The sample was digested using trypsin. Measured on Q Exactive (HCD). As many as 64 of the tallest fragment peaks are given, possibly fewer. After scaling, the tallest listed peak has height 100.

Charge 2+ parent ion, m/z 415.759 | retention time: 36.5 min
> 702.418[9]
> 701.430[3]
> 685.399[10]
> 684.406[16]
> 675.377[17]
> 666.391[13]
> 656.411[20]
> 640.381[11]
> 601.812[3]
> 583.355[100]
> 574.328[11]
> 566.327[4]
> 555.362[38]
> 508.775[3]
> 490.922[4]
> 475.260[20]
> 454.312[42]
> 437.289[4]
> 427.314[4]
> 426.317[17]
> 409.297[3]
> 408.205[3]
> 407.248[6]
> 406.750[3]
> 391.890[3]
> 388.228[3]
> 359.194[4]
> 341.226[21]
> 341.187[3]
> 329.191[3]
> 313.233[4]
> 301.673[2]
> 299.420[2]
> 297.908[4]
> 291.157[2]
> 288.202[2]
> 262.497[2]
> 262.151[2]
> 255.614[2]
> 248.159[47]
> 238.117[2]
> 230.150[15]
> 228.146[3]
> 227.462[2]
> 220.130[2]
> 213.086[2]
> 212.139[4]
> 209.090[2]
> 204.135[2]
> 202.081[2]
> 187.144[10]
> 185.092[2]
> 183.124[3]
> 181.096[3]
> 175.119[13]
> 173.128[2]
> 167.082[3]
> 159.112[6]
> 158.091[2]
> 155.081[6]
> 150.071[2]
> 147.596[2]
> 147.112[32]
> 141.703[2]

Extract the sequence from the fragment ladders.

Precursor at m/z 415.759 and 2+, hence neutral mass 829.503 Da.

Take a proton (1.007) as the start and read the b series from the N-terminus:
b2 228.146: +227.139 = a gap, perhaps A + R, or L/I + N, or Q + V
b3 341.226: +113.080 = L/I
b4 454.312: +113.086 = L/I
b5 583.355: +129.043 = E
b6 684.406: +101.051 = T
The gap from the last b ion to the whole peptide (MH+, less water) is 128.09, which corresponds to K

These steps get as far as <gap 227.139>LLETK, leaving the gaps open. Any L could be I.

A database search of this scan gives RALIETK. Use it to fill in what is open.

227.139: RA, 227.138 by calculation
Its calculated mass is 829.502 Da, and the precursor gives 829.503.

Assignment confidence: fairly confident, 85%
Competing matches: RALLETK (doubtful, 5%)
Fragment annotation under the best match: 147.112 y1 | 248.159 y2 | 228.146 b2 | 341.226 b3 | 454.312 b4 | 583.355 b5 | 684.406 b6 | 230.150 y2-18 | 359.194 y3-18 | 329.191 y6-17^2+ | 437.289 b4-17 | 566.327 b5-17 | 666.391 b6-18 | 313.233 a3 | 426.317 a4 | 555.362 a5 | 656.411 a6 | 406.750 precursor-18^2+ | 407.248 precursor-17^2+